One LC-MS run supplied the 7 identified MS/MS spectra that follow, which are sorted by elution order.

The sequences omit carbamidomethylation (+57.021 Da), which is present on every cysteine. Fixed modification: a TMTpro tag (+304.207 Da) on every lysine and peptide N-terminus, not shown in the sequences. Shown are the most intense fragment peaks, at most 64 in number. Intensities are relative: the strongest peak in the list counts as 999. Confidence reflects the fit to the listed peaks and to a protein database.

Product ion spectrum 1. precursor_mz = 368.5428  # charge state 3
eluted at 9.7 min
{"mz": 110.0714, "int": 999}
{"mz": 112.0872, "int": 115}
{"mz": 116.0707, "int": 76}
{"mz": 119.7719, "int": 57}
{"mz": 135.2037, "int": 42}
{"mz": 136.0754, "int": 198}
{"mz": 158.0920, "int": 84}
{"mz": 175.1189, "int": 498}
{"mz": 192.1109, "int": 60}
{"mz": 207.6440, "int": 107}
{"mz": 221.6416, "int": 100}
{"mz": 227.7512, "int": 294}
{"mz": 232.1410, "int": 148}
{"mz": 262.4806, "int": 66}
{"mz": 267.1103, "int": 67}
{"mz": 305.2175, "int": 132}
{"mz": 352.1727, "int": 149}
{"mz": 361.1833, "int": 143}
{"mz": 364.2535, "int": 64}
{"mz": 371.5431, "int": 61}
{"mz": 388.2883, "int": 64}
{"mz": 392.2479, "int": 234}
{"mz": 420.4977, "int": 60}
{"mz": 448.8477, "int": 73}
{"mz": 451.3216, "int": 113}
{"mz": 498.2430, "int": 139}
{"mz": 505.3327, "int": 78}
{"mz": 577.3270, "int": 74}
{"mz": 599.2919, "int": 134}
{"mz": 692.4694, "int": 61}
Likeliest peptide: SITHEGR (0.99)
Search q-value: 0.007
What each peak is: imm. H at 110.0714; imm. R-17 at 112.0872; y1-17 at 158.0920; y1 at 175.1189; y2 at 232.1410; int(HE) at 267.1103; whole tag at 305.2175; y3 at 361.1833; a1 at 364.2535; b1 at 392.2479; y4 at 498.2430; b2 at 505.3327; y5 at 599.2919

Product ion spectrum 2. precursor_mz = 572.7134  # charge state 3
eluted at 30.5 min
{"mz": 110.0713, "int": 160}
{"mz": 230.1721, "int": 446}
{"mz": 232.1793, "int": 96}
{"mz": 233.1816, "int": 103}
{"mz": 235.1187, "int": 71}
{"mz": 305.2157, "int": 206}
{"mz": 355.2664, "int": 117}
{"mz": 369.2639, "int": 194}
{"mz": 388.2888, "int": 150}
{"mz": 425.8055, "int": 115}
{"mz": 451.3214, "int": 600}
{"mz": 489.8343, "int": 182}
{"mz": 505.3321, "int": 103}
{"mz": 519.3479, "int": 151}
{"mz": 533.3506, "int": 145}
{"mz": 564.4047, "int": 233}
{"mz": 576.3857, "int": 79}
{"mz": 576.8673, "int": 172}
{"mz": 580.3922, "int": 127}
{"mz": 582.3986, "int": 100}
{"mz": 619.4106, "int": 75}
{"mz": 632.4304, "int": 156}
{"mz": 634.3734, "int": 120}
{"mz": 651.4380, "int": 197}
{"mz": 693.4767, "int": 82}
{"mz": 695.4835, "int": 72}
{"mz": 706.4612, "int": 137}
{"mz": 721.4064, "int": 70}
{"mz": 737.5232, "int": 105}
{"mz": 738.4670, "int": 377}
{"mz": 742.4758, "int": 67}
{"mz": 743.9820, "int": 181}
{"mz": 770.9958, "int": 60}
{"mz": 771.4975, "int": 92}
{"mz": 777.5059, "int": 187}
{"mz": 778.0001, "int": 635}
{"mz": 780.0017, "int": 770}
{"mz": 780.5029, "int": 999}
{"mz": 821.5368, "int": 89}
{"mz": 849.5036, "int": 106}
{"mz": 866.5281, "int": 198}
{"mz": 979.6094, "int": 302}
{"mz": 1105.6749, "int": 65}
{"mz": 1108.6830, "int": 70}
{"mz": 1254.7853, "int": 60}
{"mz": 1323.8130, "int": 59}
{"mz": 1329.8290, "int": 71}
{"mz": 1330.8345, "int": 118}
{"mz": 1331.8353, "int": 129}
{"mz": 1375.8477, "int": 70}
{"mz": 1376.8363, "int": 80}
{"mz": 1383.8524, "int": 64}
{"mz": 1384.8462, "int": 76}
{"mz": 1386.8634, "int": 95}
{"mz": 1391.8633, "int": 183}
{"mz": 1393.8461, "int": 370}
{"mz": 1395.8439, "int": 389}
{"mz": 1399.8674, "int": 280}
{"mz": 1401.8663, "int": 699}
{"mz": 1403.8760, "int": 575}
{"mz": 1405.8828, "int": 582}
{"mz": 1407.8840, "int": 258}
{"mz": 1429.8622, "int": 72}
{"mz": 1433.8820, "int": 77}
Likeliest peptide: KLQSSLK (0.99)
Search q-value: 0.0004
What each peak is: whole tag at 305.2157; b1(2+) at 369.2639; b2(2+) at 425.8055; y1 at 451.3214; b3(2+) at 489.8343; b4(2+) at 533.3506; y2 at 564.4047; b5(2+) at 576.8673; y3 at 651.4380; b1 at 737.5232; y4 at 738.4670; y5-17 at 849.5036; y5 at 866.5281; y6 at 979.6094

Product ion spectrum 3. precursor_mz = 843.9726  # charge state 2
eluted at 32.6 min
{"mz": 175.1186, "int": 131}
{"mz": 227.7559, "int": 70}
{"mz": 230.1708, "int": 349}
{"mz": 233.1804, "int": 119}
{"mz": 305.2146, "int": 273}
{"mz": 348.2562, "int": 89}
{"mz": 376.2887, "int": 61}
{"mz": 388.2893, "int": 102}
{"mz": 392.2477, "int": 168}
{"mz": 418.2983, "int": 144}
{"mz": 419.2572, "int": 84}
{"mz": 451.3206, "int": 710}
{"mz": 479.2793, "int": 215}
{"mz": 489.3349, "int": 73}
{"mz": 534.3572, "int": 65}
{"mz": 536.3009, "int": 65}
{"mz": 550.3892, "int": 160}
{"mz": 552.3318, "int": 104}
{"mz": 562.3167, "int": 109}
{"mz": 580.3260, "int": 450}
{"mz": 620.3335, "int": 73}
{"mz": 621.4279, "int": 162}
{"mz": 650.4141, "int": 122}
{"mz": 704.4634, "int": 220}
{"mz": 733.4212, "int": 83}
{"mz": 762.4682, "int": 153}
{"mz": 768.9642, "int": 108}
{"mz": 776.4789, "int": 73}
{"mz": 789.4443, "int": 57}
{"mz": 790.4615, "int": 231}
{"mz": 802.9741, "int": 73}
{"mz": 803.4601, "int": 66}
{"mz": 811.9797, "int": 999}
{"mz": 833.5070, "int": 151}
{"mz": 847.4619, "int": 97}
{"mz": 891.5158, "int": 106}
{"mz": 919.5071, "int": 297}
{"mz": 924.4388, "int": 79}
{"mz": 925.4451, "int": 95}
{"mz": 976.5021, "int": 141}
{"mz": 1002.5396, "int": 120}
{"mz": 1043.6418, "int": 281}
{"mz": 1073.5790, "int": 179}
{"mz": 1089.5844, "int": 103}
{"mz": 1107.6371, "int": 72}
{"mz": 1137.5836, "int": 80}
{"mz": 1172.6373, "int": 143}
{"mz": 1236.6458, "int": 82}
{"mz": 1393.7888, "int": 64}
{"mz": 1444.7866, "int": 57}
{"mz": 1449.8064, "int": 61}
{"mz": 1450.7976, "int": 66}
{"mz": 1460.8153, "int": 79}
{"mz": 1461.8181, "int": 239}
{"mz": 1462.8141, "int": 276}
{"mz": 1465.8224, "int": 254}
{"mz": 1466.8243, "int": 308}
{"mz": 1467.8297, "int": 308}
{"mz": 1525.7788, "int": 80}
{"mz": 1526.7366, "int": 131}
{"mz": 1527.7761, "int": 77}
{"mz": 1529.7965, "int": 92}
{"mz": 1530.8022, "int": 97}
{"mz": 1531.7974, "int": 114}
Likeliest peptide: NNSLNELM[Oxidation]K (0.90)
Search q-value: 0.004
What each peak is: whole tag at 305.2146; b1 at 419.2572; y1 at 451.3206; y2-64 at 534.3572; b3 at 620.3335; b4 at 733.4212; b5 at 847.4619; b6 at 976.5021; b7 at 1089.5844
Looks chimeric with: SSTPIEM[Oxidation]AVK, 2+, precursor 843.98. Ions: b2 at 479.2793; y2 at 550.3892; b3 at 580.3260; y3 at 621.4279; b5 at 790.4615; b6 at 919.5071; y7 at 1107.6371; b8 at 1137.5836; b9 at 1236.6458

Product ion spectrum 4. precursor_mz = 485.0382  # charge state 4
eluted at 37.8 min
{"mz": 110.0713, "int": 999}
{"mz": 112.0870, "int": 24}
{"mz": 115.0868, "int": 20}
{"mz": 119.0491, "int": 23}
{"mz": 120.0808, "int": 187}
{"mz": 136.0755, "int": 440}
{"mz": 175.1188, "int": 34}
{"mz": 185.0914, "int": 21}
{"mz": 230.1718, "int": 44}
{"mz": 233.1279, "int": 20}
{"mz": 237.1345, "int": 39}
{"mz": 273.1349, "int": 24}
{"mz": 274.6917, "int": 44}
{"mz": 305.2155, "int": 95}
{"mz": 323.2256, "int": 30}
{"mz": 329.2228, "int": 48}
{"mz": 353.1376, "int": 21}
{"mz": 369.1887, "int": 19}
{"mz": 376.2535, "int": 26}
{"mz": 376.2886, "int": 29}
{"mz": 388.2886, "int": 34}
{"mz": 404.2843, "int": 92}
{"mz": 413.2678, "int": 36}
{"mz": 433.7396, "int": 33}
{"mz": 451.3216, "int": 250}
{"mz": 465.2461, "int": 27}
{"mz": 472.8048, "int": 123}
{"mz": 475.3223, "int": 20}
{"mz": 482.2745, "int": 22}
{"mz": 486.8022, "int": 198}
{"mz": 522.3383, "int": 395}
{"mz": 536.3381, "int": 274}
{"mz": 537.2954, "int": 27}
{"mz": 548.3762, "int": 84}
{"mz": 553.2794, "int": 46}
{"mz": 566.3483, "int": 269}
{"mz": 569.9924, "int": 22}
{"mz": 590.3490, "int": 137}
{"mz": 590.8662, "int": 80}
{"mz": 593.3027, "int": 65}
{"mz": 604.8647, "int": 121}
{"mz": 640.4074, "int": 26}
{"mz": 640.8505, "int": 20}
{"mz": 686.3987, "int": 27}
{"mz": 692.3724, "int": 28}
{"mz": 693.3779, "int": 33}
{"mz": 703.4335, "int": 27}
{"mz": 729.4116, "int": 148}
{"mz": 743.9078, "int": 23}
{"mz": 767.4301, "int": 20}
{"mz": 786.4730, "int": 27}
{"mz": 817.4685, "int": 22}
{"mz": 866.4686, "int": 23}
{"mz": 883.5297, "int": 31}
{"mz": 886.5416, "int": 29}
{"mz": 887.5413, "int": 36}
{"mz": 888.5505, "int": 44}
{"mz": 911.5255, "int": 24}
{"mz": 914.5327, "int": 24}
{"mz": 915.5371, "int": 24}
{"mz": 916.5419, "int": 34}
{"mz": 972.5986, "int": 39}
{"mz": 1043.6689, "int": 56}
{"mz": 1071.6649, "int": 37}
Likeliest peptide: VPRPAFVHYDK (0.99)
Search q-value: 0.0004
What each peak is: imm. H at 110.0713; imm. R-17 at 112.0870; imm. F at 120.0808; imm. Y at 136.0755; int(VH) at 237.1345; whole tag at 305.2155; b3(2+) at 329.2228; a1 at 376.2886; b1 at 404.2843; b5(2+) at 413.2678; y4(2+) at 433.7396; y1 at 451.3216; b6(2+) at 486.8022; b7(2+) at 536.3381; y2 at 566.3483; b8(2+) at 604.8647; b3-17 at 640.4074; y8(2+) at 640.8505; b9(2+) at 686.3987; y3 at 729.4116; b10(2+) at 743.9078; y10(2+) at 767.4301; y4 at 866.4686; b6 at 972.5986; a7 at 1043.6689; b7 at 1071.6649

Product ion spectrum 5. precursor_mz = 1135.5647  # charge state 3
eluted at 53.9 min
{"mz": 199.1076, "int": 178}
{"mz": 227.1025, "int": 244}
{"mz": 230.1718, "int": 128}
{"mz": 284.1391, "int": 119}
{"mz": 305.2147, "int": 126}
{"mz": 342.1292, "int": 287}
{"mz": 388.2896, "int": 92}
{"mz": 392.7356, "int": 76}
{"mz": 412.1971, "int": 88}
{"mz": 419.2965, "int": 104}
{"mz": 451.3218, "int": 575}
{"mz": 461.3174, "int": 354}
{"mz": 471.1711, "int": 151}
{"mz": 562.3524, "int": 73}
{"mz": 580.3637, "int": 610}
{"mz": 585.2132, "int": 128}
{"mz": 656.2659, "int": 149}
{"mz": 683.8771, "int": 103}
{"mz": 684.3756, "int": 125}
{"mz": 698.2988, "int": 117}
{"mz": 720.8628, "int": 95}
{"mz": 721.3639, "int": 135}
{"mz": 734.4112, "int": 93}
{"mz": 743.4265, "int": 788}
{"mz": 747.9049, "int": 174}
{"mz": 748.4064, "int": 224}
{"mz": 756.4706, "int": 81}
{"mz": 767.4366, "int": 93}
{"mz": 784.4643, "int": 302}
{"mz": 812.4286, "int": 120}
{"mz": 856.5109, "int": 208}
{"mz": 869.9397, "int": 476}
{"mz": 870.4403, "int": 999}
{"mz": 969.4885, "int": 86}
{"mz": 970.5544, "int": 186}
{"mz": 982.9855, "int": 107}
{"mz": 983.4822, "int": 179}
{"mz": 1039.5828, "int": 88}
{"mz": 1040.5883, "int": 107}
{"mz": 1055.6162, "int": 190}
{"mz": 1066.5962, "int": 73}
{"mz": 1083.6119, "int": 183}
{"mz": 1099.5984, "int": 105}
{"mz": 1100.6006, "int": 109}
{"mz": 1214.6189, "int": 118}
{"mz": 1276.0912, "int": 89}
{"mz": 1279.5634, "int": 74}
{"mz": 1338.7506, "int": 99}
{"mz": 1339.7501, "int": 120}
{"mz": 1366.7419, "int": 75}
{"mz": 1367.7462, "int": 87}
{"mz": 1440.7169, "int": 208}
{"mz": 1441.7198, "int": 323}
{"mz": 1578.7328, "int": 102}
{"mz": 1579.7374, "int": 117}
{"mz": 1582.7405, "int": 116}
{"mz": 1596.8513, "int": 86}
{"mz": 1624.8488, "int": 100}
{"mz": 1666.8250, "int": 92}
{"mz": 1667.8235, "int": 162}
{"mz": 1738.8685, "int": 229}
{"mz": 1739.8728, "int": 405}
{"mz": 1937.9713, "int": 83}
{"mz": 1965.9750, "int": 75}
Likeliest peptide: RPPEPTTPWQEDPEPEDENLYEK (0.99)
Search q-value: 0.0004
What each peak is: int(PT) at 199.1076; int(PE) at 227.1025; int(PW) at 284.1391; whole tag at 305.2147; int(EDP) at 342.1292; b4(2+) at 392.7356; int(PWQ) at 412.1971; y1 at 451.3218; b1 at 461.3174; int(EDPE) at 471.1711; y2-18 at 562.3524; y2 at 580.3637; int(PEDEN) at 585.2132; int(PWQED) at 656.2659; b9(2+) at 683.8771; b9(2+) iso1 at 684.3756; int(PEDENL) at 698.2988; y9(2+) at 720.8628; y9(2+) iso1 at 721.3639; y3 at 743.4265; b10(2+) at 747.9049; b10(2+) iso1 at 748.4064; a4 at 756.4706; b4-17 at 767.4366; b4 at 784.4643; b11(2+) at 812.4286; y4 at 856.5109; b12(2+) at 869.9397; y5 at 970.5544; b14(2+) at 982.9855; b14(2+) iso1 at 983.4822; a7 at 1055.6162; b7-17 at 1066.5962; b7 at 1083.6119; y6 at 1099.5984; y6 iso1 at 1100.6006; y7 at 1214.6189; a9 at 1338.7506; a9 iso1 at 1339.7501; b9 at 1366.7419; b9 iso1 at 1367.7462; y9 at 1440.7169; y9 iso1 at 1441.7198; y11 at 1666.8250; y11 iso1 at 1667.8235; b12 at 1738.8685; b12 iso1 at 1739.8728

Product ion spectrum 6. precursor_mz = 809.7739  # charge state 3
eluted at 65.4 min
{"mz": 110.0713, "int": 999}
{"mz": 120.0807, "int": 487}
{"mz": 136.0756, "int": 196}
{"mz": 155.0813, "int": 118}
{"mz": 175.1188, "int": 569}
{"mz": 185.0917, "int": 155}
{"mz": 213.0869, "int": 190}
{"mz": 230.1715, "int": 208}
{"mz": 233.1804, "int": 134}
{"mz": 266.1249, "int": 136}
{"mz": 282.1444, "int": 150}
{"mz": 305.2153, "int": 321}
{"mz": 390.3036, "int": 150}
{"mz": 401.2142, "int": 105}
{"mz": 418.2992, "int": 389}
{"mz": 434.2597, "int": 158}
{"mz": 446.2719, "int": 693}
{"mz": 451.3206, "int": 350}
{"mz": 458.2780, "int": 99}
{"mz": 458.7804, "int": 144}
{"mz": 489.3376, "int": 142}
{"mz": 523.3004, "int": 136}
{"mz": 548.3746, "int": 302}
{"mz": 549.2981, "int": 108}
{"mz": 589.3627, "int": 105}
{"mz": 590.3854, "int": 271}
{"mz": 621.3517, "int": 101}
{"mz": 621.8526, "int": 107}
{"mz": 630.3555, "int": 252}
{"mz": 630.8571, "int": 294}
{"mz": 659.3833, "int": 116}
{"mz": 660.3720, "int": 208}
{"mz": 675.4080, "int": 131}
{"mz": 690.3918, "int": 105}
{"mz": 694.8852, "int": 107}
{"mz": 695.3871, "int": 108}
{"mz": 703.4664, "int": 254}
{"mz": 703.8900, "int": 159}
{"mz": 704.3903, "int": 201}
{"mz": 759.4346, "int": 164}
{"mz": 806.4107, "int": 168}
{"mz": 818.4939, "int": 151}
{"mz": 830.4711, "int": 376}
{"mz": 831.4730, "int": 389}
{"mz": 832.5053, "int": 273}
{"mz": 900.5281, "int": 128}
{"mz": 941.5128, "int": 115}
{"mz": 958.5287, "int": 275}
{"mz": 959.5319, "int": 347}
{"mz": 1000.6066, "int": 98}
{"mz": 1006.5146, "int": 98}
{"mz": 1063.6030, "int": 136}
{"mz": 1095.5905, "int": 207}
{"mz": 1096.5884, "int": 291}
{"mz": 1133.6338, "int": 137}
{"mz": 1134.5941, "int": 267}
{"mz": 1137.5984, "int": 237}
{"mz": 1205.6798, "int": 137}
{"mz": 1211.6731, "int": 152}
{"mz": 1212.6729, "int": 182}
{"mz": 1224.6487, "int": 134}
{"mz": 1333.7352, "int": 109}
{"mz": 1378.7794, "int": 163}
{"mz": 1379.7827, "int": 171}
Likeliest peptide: LATLETEAAQHQAVVDGLTR (0.99)
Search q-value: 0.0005
What each peak is: imm. H at 110.0713; y1 at 175.1188; whole tag at 305.2153; a1 at 390.3036; b1 at 418.2992; y4 at 446.2719; b2 at 489.3376; b3 at 590.3854; y6 at 660.3720; b4 at 703.4664; y7 at 759.4346; y8 at 830.4711; y8 iso1 at 831.4730; b5 at 832.5053; y9-17 at 941.5128; y9 at 958.5287; y10 at 1095.5905; b8 at 1133.6338

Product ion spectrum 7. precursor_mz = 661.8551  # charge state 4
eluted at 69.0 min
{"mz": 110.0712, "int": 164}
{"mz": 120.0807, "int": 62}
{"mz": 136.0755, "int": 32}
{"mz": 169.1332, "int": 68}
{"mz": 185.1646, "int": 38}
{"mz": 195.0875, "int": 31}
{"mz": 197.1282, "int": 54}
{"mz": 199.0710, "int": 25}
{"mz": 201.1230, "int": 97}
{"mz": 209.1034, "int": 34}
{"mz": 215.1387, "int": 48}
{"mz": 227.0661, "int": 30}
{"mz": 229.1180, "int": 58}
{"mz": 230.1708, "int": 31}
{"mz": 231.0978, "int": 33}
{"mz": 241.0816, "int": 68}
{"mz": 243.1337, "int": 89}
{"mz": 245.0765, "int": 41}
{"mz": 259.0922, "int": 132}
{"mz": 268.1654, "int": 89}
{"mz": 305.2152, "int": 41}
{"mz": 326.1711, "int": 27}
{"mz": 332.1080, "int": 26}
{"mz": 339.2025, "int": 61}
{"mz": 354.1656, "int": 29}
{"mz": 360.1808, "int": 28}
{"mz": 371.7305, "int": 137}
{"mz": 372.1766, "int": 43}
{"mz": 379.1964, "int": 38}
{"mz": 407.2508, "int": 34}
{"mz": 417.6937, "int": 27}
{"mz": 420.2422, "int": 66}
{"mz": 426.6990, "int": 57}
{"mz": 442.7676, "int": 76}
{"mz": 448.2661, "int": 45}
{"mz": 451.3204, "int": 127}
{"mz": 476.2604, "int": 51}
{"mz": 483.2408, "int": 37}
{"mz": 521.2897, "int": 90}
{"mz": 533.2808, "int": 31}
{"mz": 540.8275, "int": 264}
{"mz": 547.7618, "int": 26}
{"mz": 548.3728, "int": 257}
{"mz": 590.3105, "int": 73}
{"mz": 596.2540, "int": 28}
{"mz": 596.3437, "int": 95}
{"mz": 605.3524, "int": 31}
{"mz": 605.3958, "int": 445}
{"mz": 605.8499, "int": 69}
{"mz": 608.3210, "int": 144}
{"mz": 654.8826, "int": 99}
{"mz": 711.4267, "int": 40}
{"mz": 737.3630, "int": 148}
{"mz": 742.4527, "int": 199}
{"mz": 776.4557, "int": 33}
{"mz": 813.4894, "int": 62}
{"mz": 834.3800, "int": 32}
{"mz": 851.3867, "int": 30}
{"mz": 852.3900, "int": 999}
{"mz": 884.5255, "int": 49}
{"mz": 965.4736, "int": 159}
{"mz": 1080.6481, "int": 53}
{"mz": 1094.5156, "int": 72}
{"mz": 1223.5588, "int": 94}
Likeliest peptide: DTSEDIEELVEPVAAHGPK (0.99)
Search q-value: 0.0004
What each peak is: imm. H at 110.0712; int(PV-28) at 169.1332; int(HG) at 195.0875; int(PV) at 197.1282; int(DI-28) at 201.1230; int(AH) at 209.1034; int(IE-28) at 215.1387; int(ED-18) at 227.0661; int(DI) at 229.1180; int(EE-28) at 231.0978; int(EE-18) at 241.0816; int(IE) at 243.1337; int(ED) at 245.0765; int(EE) at 259.0922; int(PVA) at 268.1654; whole tag at 305.2152; int(VEP) at 326.1711; int(SED) at 332.1080; int(PVAA) at 339.2025; int(IEE-18) at 354.1656; y4(2+) at 371.7305; int(IEE) at 372.1766; y5(2+) at 407.2508; b1 at 420.2422; y6(2+) at 442.7676; y1 at 451.3204; int(PVAAH) at 476.2604; b2 at 521.2897; int(PVAAHG) at 533.2808; y8(2+) at 540.8275; y2 at 548.3728; b3-18 at 590.3105; y9-18(2+) at 596.3437; y9(2+) at 605.3524; y3 at 605.3958; b3 at 608.3210; y10(2+) at 654.8826; y11(2+) at 711.4267; b4 at 737.3630; y4 at 742.4527; y5 at 813.4894; b5-18 at 834.3800; b5 at 852.3900; y6 at 884.5255; b6 at 965.4736; y8 at 1080.6481; b7 at 1094.5156; b8 at 1223.5588

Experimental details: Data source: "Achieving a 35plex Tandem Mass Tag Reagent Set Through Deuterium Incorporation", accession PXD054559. Species sampled: Homo sapiens. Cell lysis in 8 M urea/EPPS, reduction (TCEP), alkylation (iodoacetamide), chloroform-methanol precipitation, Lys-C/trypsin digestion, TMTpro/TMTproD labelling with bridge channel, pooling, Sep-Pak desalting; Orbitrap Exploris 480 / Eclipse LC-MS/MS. Conditions of this sample: material: cells. The proteins had been digested by trypsin. Fragmented using HCD.